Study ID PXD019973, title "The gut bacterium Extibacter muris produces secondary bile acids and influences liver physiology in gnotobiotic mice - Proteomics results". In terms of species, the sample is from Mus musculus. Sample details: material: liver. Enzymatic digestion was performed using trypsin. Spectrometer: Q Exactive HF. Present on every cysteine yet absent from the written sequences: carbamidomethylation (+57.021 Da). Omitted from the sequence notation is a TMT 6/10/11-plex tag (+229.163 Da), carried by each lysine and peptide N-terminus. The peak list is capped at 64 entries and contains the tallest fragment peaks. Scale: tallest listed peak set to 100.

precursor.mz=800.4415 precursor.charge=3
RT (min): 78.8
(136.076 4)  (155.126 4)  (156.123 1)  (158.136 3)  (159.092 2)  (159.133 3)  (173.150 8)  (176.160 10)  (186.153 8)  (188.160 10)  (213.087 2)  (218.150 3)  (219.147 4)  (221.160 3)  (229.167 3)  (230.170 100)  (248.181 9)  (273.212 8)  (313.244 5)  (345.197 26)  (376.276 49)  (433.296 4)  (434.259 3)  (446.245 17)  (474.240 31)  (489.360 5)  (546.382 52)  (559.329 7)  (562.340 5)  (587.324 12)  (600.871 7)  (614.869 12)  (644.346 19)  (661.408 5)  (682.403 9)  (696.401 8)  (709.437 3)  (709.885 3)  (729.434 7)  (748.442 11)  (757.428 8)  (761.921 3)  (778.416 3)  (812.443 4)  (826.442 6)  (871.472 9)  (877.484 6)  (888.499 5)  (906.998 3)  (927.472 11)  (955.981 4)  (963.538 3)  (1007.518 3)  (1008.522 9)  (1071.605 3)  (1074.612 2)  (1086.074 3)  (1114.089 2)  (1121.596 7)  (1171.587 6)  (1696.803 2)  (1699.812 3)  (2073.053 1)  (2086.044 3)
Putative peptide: DELGLNKYMESDGIK (99%)
Mods: only the fixed ones; Molecular formula: C97[13C]12H178N21[15N]3O33S; Monoisotopic mass: 2398.3022 Da; Precursor mass error: +0.2 ppm; Intensity explained: 73%; Bonds covered: 14 of 14; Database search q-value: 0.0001; Protein's organism: Mus musculus; Residues whose order the peaks leave open: none
Peak labels: {"136.076": "imm Y", "230.170": "cleaved tag", "345.197": "b1", "376.276": "y1", "446.245": "a2", "474.240": "b2", "489.360": "y2", "546.382": "y3", "559.329": "a3", "587.324": "b3", "614.869": "b7^2", "644.346": "b4", "661.408": "y4", "696.401": "b8^2", "729.434": "a5", "748.442": "y5", "757.428": "b5", "761.921": "b9^2", "826.442": "b10^2", "871.472": "b6", "877.484": "y6", "906.998": "y12^2", "927.472": "b12^2", "955.981": "b13^2", "963.538": "y13^2", "1008.522": "y7", "1171.587": "y8"}